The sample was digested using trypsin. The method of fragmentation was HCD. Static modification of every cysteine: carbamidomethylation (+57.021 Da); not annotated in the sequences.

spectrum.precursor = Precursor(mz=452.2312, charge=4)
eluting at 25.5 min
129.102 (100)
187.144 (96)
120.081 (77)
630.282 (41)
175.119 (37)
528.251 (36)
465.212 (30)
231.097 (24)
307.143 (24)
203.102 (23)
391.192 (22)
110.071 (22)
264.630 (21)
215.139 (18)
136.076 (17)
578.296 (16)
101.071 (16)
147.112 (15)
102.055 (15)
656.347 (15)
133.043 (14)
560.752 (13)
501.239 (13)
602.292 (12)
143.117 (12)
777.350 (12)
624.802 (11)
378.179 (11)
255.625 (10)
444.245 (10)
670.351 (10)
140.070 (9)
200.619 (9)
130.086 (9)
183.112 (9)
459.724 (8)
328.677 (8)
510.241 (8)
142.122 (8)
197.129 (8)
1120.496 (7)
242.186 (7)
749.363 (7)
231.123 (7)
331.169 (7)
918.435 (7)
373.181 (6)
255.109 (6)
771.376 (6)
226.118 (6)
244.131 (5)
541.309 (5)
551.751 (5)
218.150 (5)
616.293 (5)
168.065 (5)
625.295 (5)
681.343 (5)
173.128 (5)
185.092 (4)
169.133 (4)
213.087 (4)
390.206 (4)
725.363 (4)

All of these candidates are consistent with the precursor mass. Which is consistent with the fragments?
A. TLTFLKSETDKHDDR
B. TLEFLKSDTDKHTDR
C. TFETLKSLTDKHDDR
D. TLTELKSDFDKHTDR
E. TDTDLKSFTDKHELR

D, which is TLTELKSDFDKHTDR. Matching the b and y ions to the spectrum gives 3 for A, 8 for B, 1 for C, 14 for D and 1 for E.

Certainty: high, 99%
Fragment ions: 175.119 y1, 391.192 y3, 528.251 y4, 264.630 y4++, 656.347 y5, 328.677 y5++, 771.376 y6, 918.435 y7, 459.724 y7++, 1120.496 y9, 560.752 y9++, 624.802 y10++, 681.343 y11++, 215.139 b2, 373.181 y3-H2O, 510.241 y4-H2O, 255.625 y4-H2O++, 551.751 y9-H2O++, 616.293 y10-NH3++, 197.129 b2-H2O, 187.144 a2, 203.102 int. TE-CO, 213.087 int. TE-H2O, 231.097 int. TE, 242.186 int. LK, 244.131 int. DK, 444.245 int. LKSD, 102.055 imm(E), 110.071 imm(H), 120.081 imm(F)